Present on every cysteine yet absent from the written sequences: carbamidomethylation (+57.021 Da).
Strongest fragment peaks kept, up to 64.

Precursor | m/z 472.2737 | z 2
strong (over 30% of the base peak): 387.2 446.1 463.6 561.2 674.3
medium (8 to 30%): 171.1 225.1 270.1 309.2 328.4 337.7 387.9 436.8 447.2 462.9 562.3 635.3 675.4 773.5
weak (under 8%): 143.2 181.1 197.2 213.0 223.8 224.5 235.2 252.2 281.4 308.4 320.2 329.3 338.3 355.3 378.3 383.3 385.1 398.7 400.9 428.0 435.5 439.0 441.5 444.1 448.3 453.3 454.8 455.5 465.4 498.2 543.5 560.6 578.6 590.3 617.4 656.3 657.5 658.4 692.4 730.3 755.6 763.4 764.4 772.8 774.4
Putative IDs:
#1 GLVLDHGAR[Label:13C(6)], 0.99
Modified residues: a heavy SILAC label on R9
Theoretical neutral mass: 942.5342 Da
Share of listed intensity explained: 77%
Bonds covered: 6 of 8
Fragment assignments: 387.2 y7^2; 674.3 y6; 446.1 y4; 561.2 y5; 463.6 parent-18^2; 337.7 y6^2 or b7-18^2; 773.5 y7; 309.2 y3; 675.4 y6 M+1; 270.1 b3; 171.1 b2; 562.3 y5 M+1; 635.3 b6; 447.2 y4 M+1; 355.3 a4; 774.4 y7 M+1; 143.2 a2; 223.8 y4^2; 498.2 b5; 763.4 b8; 383.3 b4; 181.1 y1; 764.4 b8 M+1

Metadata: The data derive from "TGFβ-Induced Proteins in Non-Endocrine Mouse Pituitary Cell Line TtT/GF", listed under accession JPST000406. Material from Mus musculus was analysed. Conditions of this sample: strain: TtT/GF; material: cultured cells; silac mix: vehicle (light) and SB431542 TGFβ receptor I inhibitor (heavy); fraction: fraction 16. Digestion: trypsin. The mass spectrometer used for acquisition was LTQ Orbitrap. Fragment tolerance: 0.5 m/z.